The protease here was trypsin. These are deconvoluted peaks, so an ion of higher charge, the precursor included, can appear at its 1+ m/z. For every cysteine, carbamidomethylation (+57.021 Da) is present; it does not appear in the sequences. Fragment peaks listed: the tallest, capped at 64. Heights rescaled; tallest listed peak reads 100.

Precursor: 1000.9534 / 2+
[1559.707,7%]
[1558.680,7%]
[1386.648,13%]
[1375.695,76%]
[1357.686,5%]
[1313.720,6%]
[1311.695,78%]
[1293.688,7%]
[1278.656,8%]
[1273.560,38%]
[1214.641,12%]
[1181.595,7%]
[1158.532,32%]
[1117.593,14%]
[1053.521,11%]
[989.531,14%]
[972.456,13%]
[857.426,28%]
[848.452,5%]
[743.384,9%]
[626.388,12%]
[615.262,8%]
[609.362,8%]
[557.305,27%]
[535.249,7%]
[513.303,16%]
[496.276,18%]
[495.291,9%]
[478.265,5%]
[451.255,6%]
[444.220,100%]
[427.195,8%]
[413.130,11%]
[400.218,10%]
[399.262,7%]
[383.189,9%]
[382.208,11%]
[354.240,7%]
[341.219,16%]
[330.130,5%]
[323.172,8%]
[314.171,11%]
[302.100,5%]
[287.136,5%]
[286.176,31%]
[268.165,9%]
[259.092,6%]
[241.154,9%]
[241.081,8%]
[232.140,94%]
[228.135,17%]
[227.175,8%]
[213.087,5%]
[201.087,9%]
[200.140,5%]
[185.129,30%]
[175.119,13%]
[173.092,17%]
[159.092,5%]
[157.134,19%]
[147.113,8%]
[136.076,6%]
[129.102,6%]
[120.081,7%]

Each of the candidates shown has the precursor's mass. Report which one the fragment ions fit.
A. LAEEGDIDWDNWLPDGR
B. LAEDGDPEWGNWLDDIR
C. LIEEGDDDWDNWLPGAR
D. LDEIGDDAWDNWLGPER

A. Matched b and y ions: 14 for A, 3 for B, 2 for C and 1 for D.

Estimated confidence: 99%
Fragment annotation: 157.134 is a2, 159.092 is Imm-W, 173.092 is internal-AE-CO, 175.119 is y1, 185.129 is b2, 201.087 is internal-AE, 213.087 is internal-PD, 232.140 is y2, 241.081 is internal-EE-H2O, 259.092 is internal-EE, 286.176 is a3, 302.100 is internal-EGD, 314.171 is b3, 330.130 is internal-AEE, 427.195 is y4-NH3, 444.220 is y4, 557.305 is y5, 615.262 is b6, 743.384 is y6, 857.426 is y7, 972.456 is y8, 1158.532 is y9, 1273.560 is y10, 1386.648 is y11, 1558.680 is y13